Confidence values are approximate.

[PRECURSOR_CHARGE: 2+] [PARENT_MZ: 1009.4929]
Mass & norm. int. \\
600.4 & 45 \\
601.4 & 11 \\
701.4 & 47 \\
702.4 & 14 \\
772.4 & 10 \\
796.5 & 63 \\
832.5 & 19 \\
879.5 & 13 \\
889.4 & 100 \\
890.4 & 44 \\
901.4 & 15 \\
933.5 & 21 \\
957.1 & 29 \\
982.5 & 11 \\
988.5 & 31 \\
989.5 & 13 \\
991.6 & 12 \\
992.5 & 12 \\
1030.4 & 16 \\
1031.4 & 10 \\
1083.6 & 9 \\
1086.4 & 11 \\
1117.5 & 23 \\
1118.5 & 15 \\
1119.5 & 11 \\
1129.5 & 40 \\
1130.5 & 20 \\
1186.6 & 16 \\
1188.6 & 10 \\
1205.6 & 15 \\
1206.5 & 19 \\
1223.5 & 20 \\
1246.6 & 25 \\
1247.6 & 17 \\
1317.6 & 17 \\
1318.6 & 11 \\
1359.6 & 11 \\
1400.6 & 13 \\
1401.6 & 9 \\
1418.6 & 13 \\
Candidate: APVFDELEEVGMTPEGGLK
Certainty: 90%
Calculated mass: 2016.9714 Da
Explained intensity: 70%
Backbone bonds with an ion: 8 of 18
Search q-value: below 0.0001
Precursor neutral mass: 2016.971 Da
Residues the ladder does not order: A1-E6, P14-K19
Interpreted peaks: y6 = 600.4, y7 = 701.4, y8 = 832.5, y9 = 889.4, y10 = 988.5, y11 = 1117.5, y12 = 1246.6, y13 = 1359.6, b7 = 772.4, b8 = 901.4, b9 = 1030.4, b10 = 1129.5, b11 = 1186.6, b12 = 1317.6, b13 = 1418.6, b13-H2O = 1400.6, y6 M+1 = 601.4, y7 M+1 = 702.4, y9 M+1 = 890.4, y10 M+1 = 989.5, b9 M+1 = 1031.4, y11 M+1 = 1118.5, b10 M+1 = 1130.5, y12 M+1 = 1247.6, b12 M+1 = 1318.6, b13-H2O M+1 = 1401.6

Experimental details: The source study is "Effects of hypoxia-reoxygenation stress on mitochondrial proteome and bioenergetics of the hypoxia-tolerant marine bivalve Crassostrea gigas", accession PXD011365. The sample comes from Magallana gigas. Digestion protease: trypsin. Fragment tolerance: 0.5 m/z.